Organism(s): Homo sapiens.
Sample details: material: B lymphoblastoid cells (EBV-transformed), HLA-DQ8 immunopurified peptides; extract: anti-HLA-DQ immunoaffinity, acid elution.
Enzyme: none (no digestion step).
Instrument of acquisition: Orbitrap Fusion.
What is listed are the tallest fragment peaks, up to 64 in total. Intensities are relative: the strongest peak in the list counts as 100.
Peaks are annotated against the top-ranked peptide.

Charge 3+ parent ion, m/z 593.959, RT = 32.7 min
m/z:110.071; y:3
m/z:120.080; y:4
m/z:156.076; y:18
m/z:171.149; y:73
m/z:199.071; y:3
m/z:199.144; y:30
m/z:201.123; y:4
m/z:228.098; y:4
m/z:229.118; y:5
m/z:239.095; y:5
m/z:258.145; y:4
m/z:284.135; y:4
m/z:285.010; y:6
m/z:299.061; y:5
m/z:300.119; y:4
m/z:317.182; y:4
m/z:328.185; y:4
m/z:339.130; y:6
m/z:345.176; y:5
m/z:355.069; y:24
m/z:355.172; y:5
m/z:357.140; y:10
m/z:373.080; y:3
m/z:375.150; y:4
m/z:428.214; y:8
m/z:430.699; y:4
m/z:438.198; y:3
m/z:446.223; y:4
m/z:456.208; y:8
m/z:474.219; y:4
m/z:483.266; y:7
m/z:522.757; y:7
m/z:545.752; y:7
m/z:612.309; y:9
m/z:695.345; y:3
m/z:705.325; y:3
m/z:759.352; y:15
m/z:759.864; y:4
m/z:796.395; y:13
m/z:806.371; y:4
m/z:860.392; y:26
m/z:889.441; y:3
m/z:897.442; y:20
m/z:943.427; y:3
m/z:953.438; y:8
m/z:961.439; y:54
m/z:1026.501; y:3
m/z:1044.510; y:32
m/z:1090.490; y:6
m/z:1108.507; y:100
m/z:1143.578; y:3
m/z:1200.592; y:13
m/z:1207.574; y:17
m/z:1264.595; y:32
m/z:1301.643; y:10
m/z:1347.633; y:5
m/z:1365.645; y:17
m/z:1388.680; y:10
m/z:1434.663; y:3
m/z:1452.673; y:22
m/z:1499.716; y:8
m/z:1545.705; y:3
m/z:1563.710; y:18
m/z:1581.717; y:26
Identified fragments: 156.076 y1, 284.135 y3, 355.172 y4, 483.266 y5, 612.309 y6, 860.392 y8, 430.699 y8++, 961.439 y9, 1108.507 y10, 1207.574 y11, 1264.595 y12, 1365.645 y13, 1452.673 y14, 1581.717 y15, 199.144 b2, 328.185 b3, 695.345 y7-CH4SO, 796.395 y8-CH4SO, 897.442 y9-CH4SO, 943.427 y9-H2O, 1044.510 y10-CH4SO, 1090.490 y10-H2O, 545.752 y10-H2O++, 1143.578 y11-CH4SO, 1200.592 y12-CH4SO, 1301.643 y13-CH4SO, 1347.633 y13-H2O, 1388.680 y14-CH4SO, 1434.663 y14-H2O, 1563.710 y15-H2O, 171.149 a2, 201.123 int(VE-CO), 229.118 int(VE), 258.145 int(EK), 345.176 int(STGV), 375.150 int(ESTG), 110.071 immonium H, 120.080 immonium F
Leading candidate: VVESTGVFTTM(+15.99)EKAGAH
Confidence in the match: 99%
Alternative assignments: none found
Elemental formula: C76H122N20O27S
Explained intensity: 80%
Backbone bonds with an ion: 13 of 16
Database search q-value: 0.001
Measured neutral mass: 1778.855 Da
Stretches of unproven order: T10-M11, G15-A16